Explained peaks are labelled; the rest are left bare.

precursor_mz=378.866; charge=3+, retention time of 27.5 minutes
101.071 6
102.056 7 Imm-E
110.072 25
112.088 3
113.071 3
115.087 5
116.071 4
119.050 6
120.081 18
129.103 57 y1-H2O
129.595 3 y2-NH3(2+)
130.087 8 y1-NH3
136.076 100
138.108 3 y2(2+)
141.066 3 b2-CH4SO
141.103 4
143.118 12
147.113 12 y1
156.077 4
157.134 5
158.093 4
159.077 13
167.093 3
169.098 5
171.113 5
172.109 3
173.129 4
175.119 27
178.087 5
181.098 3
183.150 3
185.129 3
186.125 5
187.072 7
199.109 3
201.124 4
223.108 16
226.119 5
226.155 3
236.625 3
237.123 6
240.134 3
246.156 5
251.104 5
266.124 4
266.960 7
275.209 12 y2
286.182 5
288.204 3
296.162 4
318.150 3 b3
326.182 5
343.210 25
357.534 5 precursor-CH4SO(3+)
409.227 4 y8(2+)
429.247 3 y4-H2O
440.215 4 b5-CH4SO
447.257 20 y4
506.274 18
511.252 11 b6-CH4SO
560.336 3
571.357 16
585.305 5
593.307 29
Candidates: {"M(ox)GLGEAIGDKK": 0.65}
Observed mass: 1133.576 Da

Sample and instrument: The proteins were cleaved with trypsin. Fragment spectra were generated by HCD and measured on Q Exactive.